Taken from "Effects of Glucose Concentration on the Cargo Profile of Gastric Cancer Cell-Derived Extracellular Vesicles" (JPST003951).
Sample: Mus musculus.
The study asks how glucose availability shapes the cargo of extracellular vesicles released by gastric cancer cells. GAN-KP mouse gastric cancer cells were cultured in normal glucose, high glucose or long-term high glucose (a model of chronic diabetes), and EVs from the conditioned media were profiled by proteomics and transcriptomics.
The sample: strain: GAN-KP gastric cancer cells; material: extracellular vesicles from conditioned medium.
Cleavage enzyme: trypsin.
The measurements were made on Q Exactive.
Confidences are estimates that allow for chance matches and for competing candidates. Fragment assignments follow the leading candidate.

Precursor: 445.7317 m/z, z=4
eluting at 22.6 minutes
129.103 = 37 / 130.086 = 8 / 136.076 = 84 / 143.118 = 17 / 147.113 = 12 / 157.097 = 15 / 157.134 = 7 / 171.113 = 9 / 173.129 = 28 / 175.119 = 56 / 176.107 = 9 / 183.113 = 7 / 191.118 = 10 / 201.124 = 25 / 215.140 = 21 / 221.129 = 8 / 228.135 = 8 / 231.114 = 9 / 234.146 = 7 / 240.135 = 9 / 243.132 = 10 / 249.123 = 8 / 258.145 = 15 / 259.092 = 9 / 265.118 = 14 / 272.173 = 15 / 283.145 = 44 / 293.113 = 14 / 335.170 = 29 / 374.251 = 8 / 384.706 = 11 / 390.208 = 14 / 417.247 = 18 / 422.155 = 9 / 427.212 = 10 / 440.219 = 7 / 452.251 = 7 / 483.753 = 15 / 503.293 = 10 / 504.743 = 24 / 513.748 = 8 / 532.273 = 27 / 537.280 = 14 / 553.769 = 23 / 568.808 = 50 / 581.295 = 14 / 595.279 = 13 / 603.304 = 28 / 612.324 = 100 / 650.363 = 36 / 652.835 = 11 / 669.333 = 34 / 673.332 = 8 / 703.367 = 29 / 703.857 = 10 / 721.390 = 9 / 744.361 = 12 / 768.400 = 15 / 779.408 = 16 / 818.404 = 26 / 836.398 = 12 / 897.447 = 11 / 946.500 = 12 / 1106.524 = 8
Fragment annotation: 175.12 -> y1 +R | 374.25 -> y3 +AK | 503.29 -> y4 +E | 703.37 -> y6 +AE | 818.40 -> y7 +D | 946.50 -> y8 +K | 1106.52 -> y9 +C[Carbamidomethyl] | 553.77 -> y9 2+ | 603.30 -> y10 2+ +V | 652.84 -> y11 2+ +V | 157.10 -> b2 +VG | 228.14 -> b3 +A | 129.10 -> a2
Rank 1: VGAFTVVC[Carbamidomethyl]KDAEEAKR (confidence 0.99)
PTMs: carbamidomethylation on C8
Elemental formula: C76H126N22O25S
Calculated monoisotopic mass: 1778.8985 Da
Mass error: -0.5 ppm
Backbone bonds with an ion: 11 of 15
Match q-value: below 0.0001
Observed mass: 1778.898 Da
Order taken from the database: V1-G2, F4-T5, A11-E12, A14-K15